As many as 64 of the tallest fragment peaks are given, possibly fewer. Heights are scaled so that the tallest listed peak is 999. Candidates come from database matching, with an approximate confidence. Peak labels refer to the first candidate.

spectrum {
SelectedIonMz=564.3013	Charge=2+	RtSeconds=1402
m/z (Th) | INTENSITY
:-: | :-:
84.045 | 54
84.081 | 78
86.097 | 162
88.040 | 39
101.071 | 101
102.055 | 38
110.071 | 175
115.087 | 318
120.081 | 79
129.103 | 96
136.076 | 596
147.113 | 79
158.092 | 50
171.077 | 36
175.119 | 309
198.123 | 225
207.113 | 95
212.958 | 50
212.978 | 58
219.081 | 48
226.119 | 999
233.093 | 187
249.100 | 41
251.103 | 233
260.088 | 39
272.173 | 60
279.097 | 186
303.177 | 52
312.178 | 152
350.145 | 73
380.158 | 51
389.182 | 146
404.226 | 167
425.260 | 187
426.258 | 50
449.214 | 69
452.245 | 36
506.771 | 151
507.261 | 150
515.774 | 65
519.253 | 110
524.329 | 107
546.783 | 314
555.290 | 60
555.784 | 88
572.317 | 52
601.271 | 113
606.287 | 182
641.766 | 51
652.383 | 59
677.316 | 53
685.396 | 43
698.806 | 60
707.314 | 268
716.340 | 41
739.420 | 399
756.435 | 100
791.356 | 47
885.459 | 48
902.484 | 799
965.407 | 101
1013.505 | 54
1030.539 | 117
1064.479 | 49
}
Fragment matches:
b2	226.119
y7	902.484
Imm-Y	136.076
y6	739.420
y1	175.119
int(YS)	251.103
a2	198.123
int(YS-H2O)	233.093
y3	425.260
Imm-H	110.071
Imm-L/I	86.097
y2	312.178
y8-H2O^2	506.771
y8-NH3^2	507.261
b3	389.182
y8	1030.539
y4	524.329
Imm-Q	101.071
parent-NH3^2	555.784
y8^2	515.774
parent-H2O^2	555.290
y5	652.383
y8-NH3	1013.505
Imm-Q-NH3	84.045
y1-NH3	158.092
y7-NH3	885.459
Best candidate: PQYSQVIHR (firm)
Modifications: none | Chemical formula: C50H78N16O14 | Calculated monoisotopic mass: 1126.5883 Da | Precursor mass error: -0.3 ppm | Cleavages seen: 8 of 8 | Source protein: Methanethiol oxidase (SELENBP1, Q2KJ32) | Protein's organism: Bos taurus | Measured neutral mass: 1126.588 Da | Order not shown by the fragments: none

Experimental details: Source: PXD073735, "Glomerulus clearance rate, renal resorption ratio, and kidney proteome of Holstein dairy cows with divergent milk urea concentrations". The sample derives from Bos taurus. The sample: strain: German Holstein; material: kidney cortex and medulla; medium: total mixed ration, 15% crude protein. The proteins were cleaved with trypsin. Instrument used: Q Exactive HF.